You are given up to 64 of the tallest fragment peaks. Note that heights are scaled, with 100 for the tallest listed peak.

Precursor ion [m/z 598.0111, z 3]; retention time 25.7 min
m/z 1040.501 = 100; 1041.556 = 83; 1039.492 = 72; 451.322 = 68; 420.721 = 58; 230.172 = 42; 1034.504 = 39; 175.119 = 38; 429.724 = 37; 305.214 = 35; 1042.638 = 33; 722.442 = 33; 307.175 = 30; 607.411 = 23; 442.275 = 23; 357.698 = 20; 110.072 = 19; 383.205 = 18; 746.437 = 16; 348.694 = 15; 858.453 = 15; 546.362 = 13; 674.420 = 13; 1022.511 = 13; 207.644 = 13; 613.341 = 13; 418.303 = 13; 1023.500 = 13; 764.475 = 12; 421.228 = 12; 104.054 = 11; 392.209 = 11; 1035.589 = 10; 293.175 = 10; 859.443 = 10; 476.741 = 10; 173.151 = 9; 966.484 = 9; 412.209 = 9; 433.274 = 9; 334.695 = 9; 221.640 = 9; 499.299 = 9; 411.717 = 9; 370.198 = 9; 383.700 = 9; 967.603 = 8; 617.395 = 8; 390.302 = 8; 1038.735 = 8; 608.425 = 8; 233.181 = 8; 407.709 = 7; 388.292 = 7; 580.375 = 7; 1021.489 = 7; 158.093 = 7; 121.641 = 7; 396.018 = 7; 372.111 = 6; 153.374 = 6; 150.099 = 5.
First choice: (tmtpro)-HGNTSGLVDGVK(tmtpro), 90%
Chemical formula: C65[13C]14H132N18[15N]4O24
Share of listed intensity explained: 35%
Backbone bonds with an ion: 8 of 11
Taxon: Mus musculus
Precursor neutral mass: 1791.011 Da
Order not fixed by the main ion series: S5-G6, L7-V8, G10-V11
Ions assigned: 110.07 is imm(H) | 221.64 is b1²⁺ | 305.21 is tag ion | 307.18 is b3²⁺ | 348.69 is b4-H2O²⁺ | 357.70 is b4²⁺ | 392.21 is b5-H2O²⁺ | 420.72 is b6-H2O²⁺ | 429.72 is b6²⁺ | 442.28 is b1 | 451.32 is y1 | 499.30 is b2 | 607.41 is y3 | 613.34 is b3 | 722.44 is y4 | 858.45 is b6

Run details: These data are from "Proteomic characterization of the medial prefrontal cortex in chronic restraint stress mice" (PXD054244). Taxonomy: Mus musculus. Sample conditions: material: medial prefrontal cortex. Proteolysis was carried out with trypsin. MS instrument: Orbitrap Fusion Lumos.